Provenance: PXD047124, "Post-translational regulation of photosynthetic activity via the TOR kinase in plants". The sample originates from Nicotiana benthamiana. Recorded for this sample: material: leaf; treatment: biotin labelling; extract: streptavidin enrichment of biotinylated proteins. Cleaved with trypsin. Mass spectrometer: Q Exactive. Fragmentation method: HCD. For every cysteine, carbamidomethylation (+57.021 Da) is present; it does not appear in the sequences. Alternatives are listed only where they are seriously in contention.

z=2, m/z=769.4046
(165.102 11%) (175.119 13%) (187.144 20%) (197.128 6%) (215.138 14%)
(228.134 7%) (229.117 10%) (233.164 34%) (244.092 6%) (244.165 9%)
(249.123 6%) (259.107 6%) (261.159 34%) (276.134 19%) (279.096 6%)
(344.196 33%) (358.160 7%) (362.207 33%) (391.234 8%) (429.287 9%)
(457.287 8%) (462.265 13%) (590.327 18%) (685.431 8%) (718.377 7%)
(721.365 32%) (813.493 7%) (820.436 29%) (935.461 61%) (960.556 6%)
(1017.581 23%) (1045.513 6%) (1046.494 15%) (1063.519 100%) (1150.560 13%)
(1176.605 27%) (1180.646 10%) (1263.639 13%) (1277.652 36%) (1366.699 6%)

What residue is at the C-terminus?
R, arginine.

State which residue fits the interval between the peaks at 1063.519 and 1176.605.
The residue mass of leucine or isoleucine (L/I) is 113.084, which matches the gap of 113.086.

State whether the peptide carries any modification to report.
No, there is none to report.

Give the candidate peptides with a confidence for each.
LFTIQDVMQSTVR (99%)

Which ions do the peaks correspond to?
1063.519 (y9), 935.461 (y8), 1277.652 (y11), 261.159 (b2), 233.164 (a2), 344.196 (b3-H2O), 362.207 (b3), 721.365 (y6), 820.436 (y7), 1176.605 (y10), 187.144 (internal-TI-CO), 590.327 (y5), 1046.494 (y9-NH3), 215.138 (internal-TI), 462.265 (y4), 175.119 (y1), 718.377 (b6), 1045.513 (y9-H2O), 244.092 (internal-QD), 197.128 (internal-TI-H2O), 249.123 (internal-FT)

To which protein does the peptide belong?
Uncharacterized protein LOC104232422 isoform X1 (LOC104232422, A0A1U7WZA3, Nicotiana sylvestris), residues 422 to 434 (not unique: other genes encoding it, 2).

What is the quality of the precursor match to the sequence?
Error -1.5 ppm vs. calculated m/z 769.4058.

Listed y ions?
y1, y4, y5, y6, y7, y8, y9, y10 and y11.